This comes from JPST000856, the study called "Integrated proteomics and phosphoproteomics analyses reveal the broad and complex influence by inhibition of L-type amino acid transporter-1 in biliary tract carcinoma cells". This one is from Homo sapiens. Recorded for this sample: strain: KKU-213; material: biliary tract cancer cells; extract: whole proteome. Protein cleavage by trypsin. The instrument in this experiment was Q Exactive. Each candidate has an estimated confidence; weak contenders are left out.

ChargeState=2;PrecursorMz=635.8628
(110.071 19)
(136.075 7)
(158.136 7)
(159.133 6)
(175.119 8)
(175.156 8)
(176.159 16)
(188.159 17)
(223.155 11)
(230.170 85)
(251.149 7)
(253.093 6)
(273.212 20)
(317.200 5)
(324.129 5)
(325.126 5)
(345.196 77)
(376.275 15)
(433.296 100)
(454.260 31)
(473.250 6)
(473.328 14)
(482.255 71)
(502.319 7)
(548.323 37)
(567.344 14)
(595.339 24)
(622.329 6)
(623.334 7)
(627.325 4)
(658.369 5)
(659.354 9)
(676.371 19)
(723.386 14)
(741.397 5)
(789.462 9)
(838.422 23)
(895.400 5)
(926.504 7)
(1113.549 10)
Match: [+229.1629]-DHIQN[+0.9840]GK[+229.1629]
Estimated confidence: confident
Modified residues: a TMT 6/10/11-plex tag on the N-terminus, deamidation on N5 and a TMT 6/10/11-plex tag on K7
Elemental formula: C49[13C]8H93N13[15N]2O17
Monoisotopic mass: 1269.7083 Da
Bond coverage: 6 of 6
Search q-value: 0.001
Protein match: Nucleolar RNA helicase 2 (DDX21, Q9NR30)
Observed mass: 1269.711 Da
Residues whose order the peaks leave open: none
Ions assigned: 110.07 is immonium H, 223.16 is HI-CO internal, 230.17 is tag ion, 251.15 is HI internal, 317.20 is a1+, 345.20 is b1+, 376.28 is y1+, 433.30 is y2+, 454.26 is a2+, 482.26 is b2+, 548.32 is y3+, 567.34 is a3+, 595.34 is b3+, 658.37 is y4-H2O+, 659.35 is y4-NH3+, 789.46 is y5+, 838.42 is b5+